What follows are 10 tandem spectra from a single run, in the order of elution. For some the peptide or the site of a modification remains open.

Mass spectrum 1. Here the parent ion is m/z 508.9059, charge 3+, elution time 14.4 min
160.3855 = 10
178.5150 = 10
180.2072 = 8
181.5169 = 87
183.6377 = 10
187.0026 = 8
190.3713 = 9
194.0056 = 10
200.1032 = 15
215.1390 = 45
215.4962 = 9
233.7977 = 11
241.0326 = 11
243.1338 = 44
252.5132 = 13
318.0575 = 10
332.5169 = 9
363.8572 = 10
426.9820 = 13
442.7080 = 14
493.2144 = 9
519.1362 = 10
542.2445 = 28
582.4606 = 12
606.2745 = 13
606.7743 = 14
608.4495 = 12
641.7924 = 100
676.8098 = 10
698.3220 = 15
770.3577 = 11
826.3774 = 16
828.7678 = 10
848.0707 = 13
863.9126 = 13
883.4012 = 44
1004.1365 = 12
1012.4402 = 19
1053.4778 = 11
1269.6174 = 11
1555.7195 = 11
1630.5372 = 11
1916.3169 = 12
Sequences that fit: {"LEAGAAEGGAEEHGAR": 0.90}
Modified residues: none | Share of listed intensity explained: 46% | From protein: Nephrocystin 3-like N-terminal domain-containing protein (CHLRE_01g039500v5, A0A2K3E799) | Residues: 1221-1236
Peak annotations: y14++ = 641.7924, a2 = 215.1390, b2 = 243.1338, y9 = 883.4012, y11++ = 542.2445, y10 = 1012.4402, y8 = 826.3774, AGA internal = 200.1032, y6 = 698.3220, y13++ 13C = 606.7743, y13++ = 606.2745

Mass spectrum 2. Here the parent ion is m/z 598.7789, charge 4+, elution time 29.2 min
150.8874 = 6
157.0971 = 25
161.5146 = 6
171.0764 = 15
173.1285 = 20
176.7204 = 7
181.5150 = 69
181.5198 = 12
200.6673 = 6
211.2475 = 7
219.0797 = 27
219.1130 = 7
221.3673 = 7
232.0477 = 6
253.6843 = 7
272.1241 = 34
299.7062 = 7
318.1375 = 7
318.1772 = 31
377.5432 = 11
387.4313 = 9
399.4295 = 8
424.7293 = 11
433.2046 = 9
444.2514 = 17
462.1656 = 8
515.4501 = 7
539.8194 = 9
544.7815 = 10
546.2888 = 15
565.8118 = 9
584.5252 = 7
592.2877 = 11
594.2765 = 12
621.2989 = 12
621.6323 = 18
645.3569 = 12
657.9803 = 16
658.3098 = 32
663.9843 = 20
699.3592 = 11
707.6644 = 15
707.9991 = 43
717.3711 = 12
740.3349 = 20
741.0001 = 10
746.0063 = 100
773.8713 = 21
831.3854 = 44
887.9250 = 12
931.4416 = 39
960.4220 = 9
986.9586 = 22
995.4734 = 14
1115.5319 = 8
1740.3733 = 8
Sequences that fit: {"GVDMQSLDGEDDKDNKVIDGGGK": 0.99}
Modified residues: none | Share of listed intensity explained: 54% | From protein: TmcB/TmcC TPR repeats domain-containing protein (CHLRE_01g004124v5, A0A2K3E4X8) | Residues: 1538-1560
Peak annotations: y21+++ = 746.0063, y16++ = 831.3854, y18++ = 931.4416, b3 = 272.1241, y4 = 318.1772, b2 = 157.0971, y19-NH3++ = 986.9586, y15++ = 773.8713, y19+++ = 663.9843, y18+++ 13C = 621.6323, y9++ = 444.2514, y20+++ = 707.6644, y6 = 546.2888, y19++ = 995.4734, y17++ = 887.9250, precursor-H2O++++ = 594.2765, y18+++ = 621.2989, y7 = 645.3569, y11+++ = 377.5432, y17+++ = 592.2877, y11++ = 565.8118, y5 = 433.2046, DMQS internal = 462.1656, y22++++ = 584.5252

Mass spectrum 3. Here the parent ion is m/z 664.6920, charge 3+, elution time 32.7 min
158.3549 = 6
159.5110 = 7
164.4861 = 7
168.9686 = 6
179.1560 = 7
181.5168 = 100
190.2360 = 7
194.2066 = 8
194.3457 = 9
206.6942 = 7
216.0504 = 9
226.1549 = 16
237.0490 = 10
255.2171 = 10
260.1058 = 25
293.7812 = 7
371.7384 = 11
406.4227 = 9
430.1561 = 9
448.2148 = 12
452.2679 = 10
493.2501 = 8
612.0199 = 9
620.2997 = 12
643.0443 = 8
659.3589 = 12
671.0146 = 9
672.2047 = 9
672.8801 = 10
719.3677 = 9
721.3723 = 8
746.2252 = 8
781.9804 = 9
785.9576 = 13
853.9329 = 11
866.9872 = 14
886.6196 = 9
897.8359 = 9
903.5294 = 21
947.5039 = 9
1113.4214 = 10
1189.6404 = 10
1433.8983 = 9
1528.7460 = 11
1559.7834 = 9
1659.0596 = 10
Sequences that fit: {"VC[Carbamidomethyl]YPKPTDKPLYNGLVK": 0.60}
Peak annotations: b2 = 260.1058, y8 = 903.5294, y15++ = 866.9872, y12++ = 672.8801, y8++ = 452.2679

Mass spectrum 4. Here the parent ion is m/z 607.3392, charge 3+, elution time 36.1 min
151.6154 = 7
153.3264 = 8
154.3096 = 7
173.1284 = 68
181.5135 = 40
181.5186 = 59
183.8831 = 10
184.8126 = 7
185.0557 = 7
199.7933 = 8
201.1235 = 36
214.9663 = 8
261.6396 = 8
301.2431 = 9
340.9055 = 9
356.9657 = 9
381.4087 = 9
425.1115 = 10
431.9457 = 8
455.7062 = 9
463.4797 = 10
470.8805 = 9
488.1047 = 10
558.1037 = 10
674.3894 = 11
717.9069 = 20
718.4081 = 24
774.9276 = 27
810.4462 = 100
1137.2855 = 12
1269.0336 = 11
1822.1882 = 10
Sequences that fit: {"SIANSNLSLNHPAAVALK": 0.60}
Peak annotations: y16++ = 810.4462, a2 = 173.1284, b2 = 201.1235, y15++ = 774.9276, y14++ 13C = 718.4081, y14++ = 717.9069, y13++ = 674.3894

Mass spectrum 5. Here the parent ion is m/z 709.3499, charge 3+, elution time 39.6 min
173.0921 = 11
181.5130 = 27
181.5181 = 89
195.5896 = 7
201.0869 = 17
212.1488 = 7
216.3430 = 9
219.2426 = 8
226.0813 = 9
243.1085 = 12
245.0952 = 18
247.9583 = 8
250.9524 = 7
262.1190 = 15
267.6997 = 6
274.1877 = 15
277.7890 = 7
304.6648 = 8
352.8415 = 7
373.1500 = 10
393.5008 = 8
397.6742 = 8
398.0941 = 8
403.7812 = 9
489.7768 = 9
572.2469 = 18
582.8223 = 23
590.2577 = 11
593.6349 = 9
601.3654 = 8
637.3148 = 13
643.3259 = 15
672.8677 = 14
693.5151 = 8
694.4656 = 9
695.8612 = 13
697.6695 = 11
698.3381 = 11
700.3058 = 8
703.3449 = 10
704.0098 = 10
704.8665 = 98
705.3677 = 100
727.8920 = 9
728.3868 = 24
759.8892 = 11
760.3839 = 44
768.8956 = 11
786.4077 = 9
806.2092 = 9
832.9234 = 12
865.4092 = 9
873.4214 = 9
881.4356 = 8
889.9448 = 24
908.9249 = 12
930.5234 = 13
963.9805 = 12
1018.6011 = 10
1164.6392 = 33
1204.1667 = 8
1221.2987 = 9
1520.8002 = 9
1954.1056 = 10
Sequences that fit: {"EAFNQQPM[Oxidation]PHTEVVVEVR": 0.99}
Modified residues: oxidation on M8 | Share of listed intensity explained: 50% | From protein: EF-hand domain-containing protein (CHLRE_16g652400v5, A0A2K3CSY2) | Residues: 804-821
Peak annotations: y12++ 13C = 705.3677, y12++ = 704.8665, y13-NH3++ = 760.3839, y10 = 1164.6392, y15++ = 889.9448, y10++ = 582.8223, b5-H2O = 572.2469, b2 = 201.0869, y2 = 274.1877, y12-CH4SO++ = 672.8677, y12-H2O++ = 695.8612, y8 = 930.5234, y14++ = 832.9234, y13-H2O++ = 759.8892, b5 = 590.2577, y13++ = 768.8956, a2 = 173.0921, precursor-H2O+++ = 703.3449, y15+++ = 593.6349, y15-NH3++ = 881.4356, y5 = 601.3654, b6-H2O = 700.3058

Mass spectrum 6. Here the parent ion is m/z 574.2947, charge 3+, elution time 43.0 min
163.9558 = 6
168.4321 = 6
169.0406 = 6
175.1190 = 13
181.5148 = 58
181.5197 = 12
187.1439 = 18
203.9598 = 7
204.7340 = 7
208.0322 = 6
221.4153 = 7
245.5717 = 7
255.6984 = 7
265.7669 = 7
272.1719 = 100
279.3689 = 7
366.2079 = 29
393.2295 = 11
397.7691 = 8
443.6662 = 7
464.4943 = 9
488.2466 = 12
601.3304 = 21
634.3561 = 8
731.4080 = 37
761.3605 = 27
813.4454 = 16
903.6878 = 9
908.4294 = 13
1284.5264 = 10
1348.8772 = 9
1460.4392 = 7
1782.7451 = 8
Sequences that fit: {"TLKLNDQFC[Carbamidomethyl]ITDPR": 0.90}
Modified residues: carbamidomethylation on C9 | Share of listed intensity explained: 43% | From protein: Flagellar associated protein (fap144, A8JG37) | Residues: 27-40
Peak annotations: y2 = 272.1719, y6 = 761.3605, y5 = 601.3304, a2 = 187.1439, b7 = 813.4454, y7 = 908.4294, y1 = 175.1190, y4 = 488.2466

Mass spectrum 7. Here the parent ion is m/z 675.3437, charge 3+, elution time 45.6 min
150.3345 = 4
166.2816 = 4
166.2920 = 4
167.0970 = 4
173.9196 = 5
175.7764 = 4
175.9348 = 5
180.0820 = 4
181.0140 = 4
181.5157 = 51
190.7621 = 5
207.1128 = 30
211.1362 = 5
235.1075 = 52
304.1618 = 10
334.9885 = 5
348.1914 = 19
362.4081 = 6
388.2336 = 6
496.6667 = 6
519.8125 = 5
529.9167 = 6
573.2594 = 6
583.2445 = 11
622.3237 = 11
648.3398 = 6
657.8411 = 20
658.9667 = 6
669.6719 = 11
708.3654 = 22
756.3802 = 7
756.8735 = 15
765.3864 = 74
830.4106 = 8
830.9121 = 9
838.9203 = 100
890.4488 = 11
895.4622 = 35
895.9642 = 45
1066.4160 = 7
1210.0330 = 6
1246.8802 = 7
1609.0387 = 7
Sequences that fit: {"AYLFNTAVNLSSGPREER": 0.90}
Modified residues: none | Share of listed intensity explained: 69% | From protein: Protein yippee-like (CHLRE_07g355500v5, A8JFV4) | Residues: 41-58
Peak annotations: y15++ = 838.9203, y14++ = 765.3864, b2 = 235.1075, y16++ 13C = 895.9642, y16++ = 895.4622, a2 = 207.1128, y13++ = 708.3654, y12++ = 657.8411, b3 = 348.1914, y14-NH3++ = 756.8735, y11++ = 622.3237, precursor-NH3+++ = 669.6719, y2 = 304.1618, y7 = 830.4106, y14-H2O++ = 756.3802

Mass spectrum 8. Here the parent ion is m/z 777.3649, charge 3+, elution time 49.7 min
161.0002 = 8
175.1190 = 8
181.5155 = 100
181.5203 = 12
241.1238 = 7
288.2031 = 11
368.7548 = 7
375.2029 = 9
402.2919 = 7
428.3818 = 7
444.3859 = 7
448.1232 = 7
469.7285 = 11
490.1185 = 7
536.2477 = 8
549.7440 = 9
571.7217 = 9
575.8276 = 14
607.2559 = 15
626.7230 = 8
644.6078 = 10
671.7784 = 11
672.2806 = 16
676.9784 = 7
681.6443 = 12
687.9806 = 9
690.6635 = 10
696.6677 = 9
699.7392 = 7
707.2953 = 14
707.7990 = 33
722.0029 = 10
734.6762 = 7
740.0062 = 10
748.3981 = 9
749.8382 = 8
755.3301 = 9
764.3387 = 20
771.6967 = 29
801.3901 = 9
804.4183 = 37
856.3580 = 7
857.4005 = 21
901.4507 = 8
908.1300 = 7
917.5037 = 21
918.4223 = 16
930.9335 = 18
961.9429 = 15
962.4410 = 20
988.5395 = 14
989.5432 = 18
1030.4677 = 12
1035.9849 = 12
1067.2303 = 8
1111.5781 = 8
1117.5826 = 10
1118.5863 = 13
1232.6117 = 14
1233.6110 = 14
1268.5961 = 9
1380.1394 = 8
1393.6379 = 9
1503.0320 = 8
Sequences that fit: {"IGTHSGTFHC[Carbamidomethyl]DEALGC[Carbamidomethyl]WLLR": 0.90}
Modified residues: carbamidomethylation on C10 and carbamidomethylation on C16 | Share of listed intensity explained: 30% | From protein: Metal-dependent protein hydrolase (CHLRE_02g118900v5, A0A2K3E3H5) | Residues: 4-23
Peak annotations: y6 = 804.4183, precursor-NH3+++ = 771.6967, y7 = 917.5037, b12++ 13C = 672.2806, b11++ = 607.2559, y10 13C = 1233.6110, y10 = 1232.6117, b13++ = 707.2953, y8 = 988.5395, y9 13C = 1118.5863, y2 = 288.2031, b12++ = 671.7784, b9++ = 469.7285, y9 = 1117.5826, b8 = 801.3901, b10++ = 549.7440, y1 = 175.1190

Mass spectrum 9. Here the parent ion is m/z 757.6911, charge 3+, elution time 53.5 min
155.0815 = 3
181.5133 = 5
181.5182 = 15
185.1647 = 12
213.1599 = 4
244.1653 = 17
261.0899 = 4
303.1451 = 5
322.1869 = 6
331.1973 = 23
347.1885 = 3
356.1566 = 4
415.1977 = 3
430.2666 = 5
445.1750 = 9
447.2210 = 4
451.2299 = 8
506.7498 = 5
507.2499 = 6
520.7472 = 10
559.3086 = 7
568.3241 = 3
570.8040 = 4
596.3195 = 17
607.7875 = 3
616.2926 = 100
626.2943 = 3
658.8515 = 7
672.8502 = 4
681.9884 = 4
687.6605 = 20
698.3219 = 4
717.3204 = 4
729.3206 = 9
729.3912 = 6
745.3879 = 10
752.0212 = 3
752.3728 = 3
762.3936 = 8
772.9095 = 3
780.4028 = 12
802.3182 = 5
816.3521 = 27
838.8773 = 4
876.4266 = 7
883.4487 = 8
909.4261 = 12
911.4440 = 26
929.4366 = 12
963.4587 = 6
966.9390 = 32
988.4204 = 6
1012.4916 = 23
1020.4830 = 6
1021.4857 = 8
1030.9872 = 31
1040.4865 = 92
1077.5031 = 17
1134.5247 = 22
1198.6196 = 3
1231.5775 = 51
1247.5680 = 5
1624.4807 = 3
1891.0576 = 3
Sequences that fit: {"YRYLPSMEPGGGSMWEVSPK": 0.99}
Modified residues: none | Share of listed intensity explained: 65% | From protein: Uncharacterized protein (CHLRE_08g375050v5, A8IZF3) | Residues: 160-179
Peak annotations: y12++ = 616.2926, b8 = 1040.4865, y12 = 1231.5775, b7 = 911.4440, y3 = 331.1973, a8 = 1012.4916, y11 = 1134.5247, b4 = 596.3195, y2 = 244.1653, y10 = 1077.5031, b6 = 780.4028, y6 = 745.3879, b8++ = 520.7472, PSME internal = 445.1750, a7 = 883.4487, b6-H2O = 762.3936, y7 = 876.4266, y5 = 559.3086, y8 = 963.4587, y9 = 1020.4830, y4 = 430.2666, b2-NH3 = 303.1451, b7-H2O++ = 447.2210, PGGGS internal = 356.1566, ME internal = 261.0899, b13++ = 698.3219, a4 = 568.3241, WEV internal = 415.1977, precursor-NH3+++ = 752.0212, PG internal = 155.0815, b5++ = 347.1885, b11++ = 626.2943

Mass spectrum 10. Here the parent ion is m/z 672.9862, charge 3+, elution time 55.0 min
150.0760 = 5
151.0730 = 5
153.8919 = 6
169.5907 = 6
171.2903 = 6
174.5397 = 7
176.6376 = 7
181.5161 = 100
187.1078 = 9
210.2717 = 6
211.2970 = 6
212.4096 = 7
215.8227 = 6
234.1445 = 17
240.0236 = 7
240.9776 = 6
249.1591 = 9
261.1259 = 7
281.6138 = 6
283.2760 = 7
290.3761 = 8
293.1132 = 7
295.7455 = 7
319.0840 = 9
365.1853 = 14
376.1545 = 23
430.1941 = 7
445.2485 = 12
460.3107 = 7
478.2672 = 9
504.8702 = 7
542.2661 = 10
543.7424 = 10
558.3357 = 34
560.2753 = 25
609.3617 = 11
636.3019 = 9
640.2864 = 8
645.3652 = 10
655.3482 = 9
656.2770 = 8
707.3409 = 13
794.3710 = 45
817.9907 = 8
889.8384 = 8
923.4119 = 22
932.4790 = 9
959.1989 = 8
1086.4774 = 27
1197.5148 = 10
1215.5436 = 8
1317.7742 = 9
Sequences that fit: {"VSLDTSSIQYESDNLMSK": 0.90}
Modified residues: none | Share of listed intensity explained: 28%
Peak annotations: y7 = 794.3710, y9 = 1086.4774, y8 = 923.4119, y2 = 234.1445, y3 = 365.1853, y6 = 707.3409, y10-NH3 = 1197.5148, y9++ = 543.7424, y4 = 478.2672, b2 = 187.1078, SDNL internal = 430.1941

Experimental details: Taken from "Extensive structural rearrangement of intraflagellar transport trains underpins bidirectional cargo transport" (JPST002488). Material from Chlamydomonas reinhardtii was analysed. The study determines the structure of retrograde intraflagellar transport trains in Chlamydomonas cilia using cryo-electron tomography and in situ cross-linking mass spectrometry. Cilia from a temperature-sensitive dynein-2 mutant, shifted to the restrictive temperature to enrich retrograde trains, were cross-linked with DSSO during deciliation. Size-exclusion fractions of the digest were analysed by LC-MS in two independent preparations. Experimental condition: strain: CC-4422 (dhc1b-3, mt+); genotype: dhc1b-3 temperature-sensitive dynein-2 heavy chain mutant; material: cilia; treatment: 34 °C for 10 hours, in situ DSSO cross-linking; medium: Tris-acetate-phosphate (TAP); extract: DSSO cross-linked peptides, size exclusion chromatography fraction; fraction: SEC C4. The enzyme used for digestion was trypsin. Mass spectrometer used: Orbitrap Eclipse.